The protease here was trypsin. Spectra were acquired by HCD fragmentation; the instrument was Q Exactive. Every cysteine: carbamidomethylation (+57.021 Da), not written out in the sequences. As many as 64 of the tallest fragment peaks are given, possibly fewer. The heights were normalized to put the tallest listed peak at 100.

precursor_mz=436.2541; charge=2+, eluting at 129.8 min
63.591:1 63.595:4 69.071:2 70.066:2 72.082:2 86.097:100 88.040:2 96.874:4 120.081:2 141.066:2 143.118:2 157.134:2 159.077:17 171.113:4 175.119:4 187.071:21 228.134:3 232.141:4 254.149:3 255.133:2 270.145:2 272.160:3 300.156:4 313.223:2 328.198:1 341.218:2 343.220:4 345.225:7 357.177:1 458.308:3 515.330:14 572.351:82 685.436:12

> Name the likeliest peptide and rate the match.
DAIGGLIGR (99%)

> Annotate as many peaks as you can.
86.097  L/I immonium
572.351  y6
187.071  b2
159.077  a2
515.330  y5
685.436  y7
345.225  y3
300.156  b3
232.141  y2
171.113  int IG
175.119  y1
343.220  y7++
228.134  int IGG
272.160  a3
458.308  y4
88.040  a1
143.118  int IG-CO
341.218  int IGGL
357.177  b4
328.198  y3-NH3